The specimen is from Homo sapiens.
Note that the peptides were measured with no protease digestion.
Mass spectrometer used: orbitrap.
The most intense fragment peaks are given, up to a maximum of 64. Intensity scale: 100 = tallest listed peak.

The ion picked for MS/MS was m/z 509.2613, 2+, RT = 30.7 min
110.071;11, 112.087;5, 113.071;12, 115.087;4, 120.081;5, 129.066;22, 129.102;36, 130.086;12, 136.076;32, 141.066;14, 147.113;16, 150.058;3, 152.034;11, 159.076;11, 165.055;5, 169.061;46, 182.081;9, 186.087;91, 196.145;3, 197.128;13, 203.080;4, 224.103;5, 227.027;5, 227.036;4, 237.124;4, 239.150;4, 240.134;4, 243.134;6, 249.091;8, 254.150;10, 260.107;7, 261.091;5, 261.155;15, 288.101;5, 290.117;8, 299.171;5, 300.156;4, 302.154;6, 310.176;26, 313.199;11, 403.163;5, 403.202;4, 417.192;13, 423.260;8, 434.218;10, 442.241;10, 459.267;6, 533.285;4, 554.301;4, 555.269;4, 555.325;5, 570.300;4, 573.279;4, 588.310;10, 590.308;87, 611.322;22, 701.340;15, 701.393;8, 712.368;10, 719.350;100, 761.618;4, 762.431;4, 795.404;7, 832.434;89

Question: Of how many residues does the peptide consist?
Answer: 9 amino acid residues.

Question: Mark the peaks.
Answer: 150.06 = y1, 434.22 = y3, 533.29 = y4, 590.31 = y5, 719.35 = y6, 832.43 = y7, 186.09 = b2, 299.17 = b3, 260.11 = y2-H2O, 261.09 = y2-NH3, 417.19 = y3-NH3, 573.28 = y5-NH3, 701.34 = y6-H2O, 169.06 = b2-NH3, 243.13 = internal-IE, 300.16 = internal-IEG, 313.20 = internal-GVR, 442.24 = internal-EGVR, 112.09 = imm. R-NH3

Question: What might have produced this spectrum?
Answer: GQIEGVRQM - confident
Likely also present: GTM(+15.99)TGMLYK [z=2] - 147.11 = y1, 159.08 = b2, 310.18 = y2, 423.26 = y3, 554.30 = y4, 611.32 = y5, 712.37 = y6